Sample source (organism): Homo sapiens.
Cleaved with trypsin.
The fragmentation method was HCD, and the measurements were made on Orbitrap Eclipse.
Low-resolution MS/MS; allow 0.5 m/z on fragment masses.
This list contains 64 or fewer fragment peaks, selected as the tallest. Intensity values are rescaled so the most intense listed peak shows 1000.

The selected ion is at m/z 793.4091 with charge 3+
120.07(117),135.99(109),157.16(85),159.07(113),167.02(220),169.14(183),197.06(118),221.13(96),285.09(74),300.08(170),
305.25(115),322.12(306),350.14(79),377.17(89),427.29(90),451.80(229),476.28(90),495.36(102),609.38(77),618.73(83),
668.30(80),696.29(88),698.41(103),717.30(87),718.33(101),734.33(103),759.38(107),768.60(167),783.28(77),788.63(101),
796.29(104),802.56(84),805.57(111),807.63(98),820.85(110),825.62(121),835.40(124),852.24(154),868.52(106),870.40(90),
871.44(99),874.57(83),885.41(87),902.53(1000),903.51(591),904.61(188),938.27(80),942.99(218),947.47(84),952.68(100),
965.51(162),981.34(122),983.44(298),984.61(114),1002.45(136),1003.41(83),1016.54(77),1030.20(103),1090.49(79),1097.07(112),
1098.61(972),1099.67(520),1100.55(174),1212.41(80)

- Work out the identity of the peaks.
  476.28 is y4, 718.33 is y6 +LE, 805.57 is y7 +S, 902.53 is y8 +P, 451.80 is y8 2+, 1098.61 is y10 +PV, 698.41 is y13 2+ +PSL, 377.17 is b3 +TFQ, 668.30 is b5 +YQ, 783.28 is b6 +D, 870.40 is b7 +S, 983.44 is b8 +L, 1016.54 is b18 2+, 885.41 is y8-NH3, 965.51 is b8-H2O, 942.99 is b17-H2O 2+, 221.13 is a2, 120.07 is imm(F), 135.99 is imm(Y), 903.51 is y8 iso1, 984.61 is b8 iso1, 1099.67 is y10 iso1

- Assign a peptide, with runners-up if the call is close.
  TFQYQDSLPSLPVPSLEESLK
Chance of being right: 99%

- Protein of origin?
  Peroxisomal carnitine O-octanoyltransferase (CROT, Q9UKG9), residues 13 to 33.